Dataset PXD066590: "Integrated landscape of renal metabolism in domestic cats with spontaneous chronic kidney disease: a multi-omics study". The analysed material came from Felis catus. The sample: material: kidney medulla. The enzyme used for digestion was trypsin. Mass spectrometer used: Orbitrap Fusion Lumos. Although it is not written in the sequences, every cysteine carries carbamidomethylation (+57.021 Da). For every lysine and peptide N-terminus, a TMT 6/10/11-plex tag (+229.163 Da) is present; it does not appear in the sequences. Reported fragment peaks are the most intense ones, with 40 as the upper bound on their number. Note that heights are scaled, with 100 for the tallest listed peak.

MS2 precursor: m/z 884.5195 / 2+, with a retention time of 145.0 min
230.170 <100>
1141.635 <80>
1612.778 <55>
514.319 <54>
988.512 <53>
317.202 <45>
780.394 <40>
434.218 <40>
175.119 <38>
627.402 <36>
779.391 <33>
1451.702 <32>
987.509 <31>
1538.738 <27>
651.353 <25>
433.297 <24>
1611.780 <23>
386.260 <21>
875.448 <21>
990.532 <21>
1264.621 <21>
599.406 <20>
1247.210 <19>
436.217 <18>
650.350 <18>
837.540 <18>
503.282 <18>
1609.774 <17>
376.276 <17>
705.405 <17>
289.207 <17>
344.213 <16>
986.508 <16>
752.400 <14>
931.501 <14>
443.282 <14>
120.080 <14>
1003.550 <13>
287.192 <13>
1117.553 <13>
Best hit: GVQIPLPEGINFVR (0.99)
Error: -0.1 ppm
Source protein: Phospholipid transfer protein (PLTP, A0ABI8A088)
Location: 588-601
Taxon: Felis catus
Order not fixed by the main ion series: P5-L6, P7-E8, G9-V13
Fragment assignments: 120.080 [imm F], 175.119 [y1], 230.170 [intact tag], 287.192 [b1], 386.260 [b2], 514.319 [b3], 599.406 [a4], 627.402 [b4], 705.405 [y6], 837.540 [b6], 931.501 [y8], 1141.635 [y10]